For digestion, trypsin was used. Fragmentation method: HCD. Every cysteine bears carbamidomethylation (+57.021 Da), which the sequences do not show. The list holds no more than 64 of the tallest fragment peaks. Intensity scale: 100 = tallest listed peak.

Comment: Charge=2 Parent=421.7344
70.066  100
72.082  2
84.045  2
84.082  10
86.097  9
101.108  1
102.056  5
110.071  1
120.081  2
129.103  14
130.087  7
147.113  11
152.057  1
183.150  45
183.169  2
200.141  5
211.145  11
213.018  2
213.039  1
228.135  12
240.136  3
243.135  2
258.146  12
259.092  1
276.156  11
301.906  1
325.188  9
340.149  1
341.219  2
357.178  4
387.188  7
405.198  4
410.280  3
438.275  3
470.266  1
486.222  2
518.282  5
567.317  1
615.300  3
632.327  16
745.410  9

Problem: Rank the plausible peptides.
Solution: PLNLEEK (90%)

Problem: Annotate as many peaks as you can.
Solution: 70.066 = imm. P, 84.045 = imm. E-H2O, 84.082 = imm. K-NH3, 86.097 = imm. L/I, 101.108 = imm. K, 102.056 = imm. E, 129.103 = y1-H2O+, 130.087 = y1-NH3+, 147.113 = y1+, 183.150 = a2+, 200.141 = internal-LN-CO, 211.145 = b2+, 228.135 = internal-LN, 243.135 = internal-LE, 258.146 = y2-H2O+, 259.092 = internal-EE, 276.156 = y2+, 325.188 = b3+, 341.219 = internal-LNL, 357.178 = internal-NLE, 387.188 = y3-H2O+, 405.198 = y3+, 410.280 = a4+, 438.275 = b4+, 470.266 = internal-LNLE, 486.222 = internal-NLEE, 518.282 = y4+, 567.317 = b5+, 615.300 = y5-NH3+, 632.327 = y5+, 745.410 = y6+